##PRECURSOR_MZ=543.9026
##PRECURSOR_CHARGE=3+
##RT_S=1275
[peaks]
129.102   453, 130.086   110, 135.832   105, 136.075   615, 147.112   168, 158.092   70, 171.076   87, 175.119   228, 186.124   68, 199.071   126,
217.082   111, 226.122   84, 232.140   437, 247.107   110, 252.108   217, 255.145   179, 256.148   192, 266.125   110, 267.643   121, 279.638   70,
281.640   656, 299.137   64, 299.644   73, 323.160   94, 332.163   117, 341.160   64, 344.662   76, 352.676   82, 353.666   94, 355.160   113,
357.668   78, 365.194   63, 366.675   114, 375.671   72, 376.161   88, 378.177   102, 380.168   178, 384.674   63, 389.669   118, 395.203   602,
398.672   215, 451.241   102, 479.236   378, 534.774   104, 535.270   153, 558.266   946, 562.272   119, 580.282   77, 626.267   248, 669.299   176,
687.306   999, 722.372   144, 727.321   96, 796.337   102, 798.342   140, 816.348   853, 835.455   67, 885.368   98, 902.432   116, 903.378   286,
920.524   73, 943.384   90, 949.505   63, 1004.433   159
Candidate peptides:
* GAHNVM(+15.99)TSEEYYGR: confident, 99%
Calculated mass: 1628.6889 Da; Precursor mass error: -1.8 ppm; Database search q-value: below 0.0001; Measured neutral mass: 1628.686 Da; Residues whose order the peaks leave open: G1-H3
Peak identities:
- Y immonium, 136.075
- y1-NH3, 158.092
- y1, 175.119
- int. SE-H2O, 199.071
- int. SE, 217.082
- y2, 232.140
- int. HN, 252.108
- b3, 266.125
- y4²⁺, 279.638
- b7-H2O²⁺, 355.160
- y3-NH3, 378.177
- b4, 380.168
- y3, 395.203
- b8-H2O²⁺, 398.672
- a5, 451.241
- b5, 479.236
- y4, 558.266
- b6-CH4SO, 562.272
- b6, 626.267
- y5-H2O, 669.299
- y5, 687.306
- b7, 727.321
- b8-H2O, 796.337
- y6-H2O, 798.342
- y6, 816.348
- y7-H2O, 885.368
- y7, 903.378
- b9, 943.384
- y8, 1004.433

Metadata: Biological source: Maribacter sp. MAR_2009_72. Experimental condition: strain: MAR_2009_72 (DSM 29384); material: cells; medium: HaHa_100V with 0.3 g/L casamino acids; treatment: galactose; dose: 2 g/L; time: harvest at OD600 0.25. Proteolytic enzyme: trypsin. Measured on Q Exactive HF (HCD).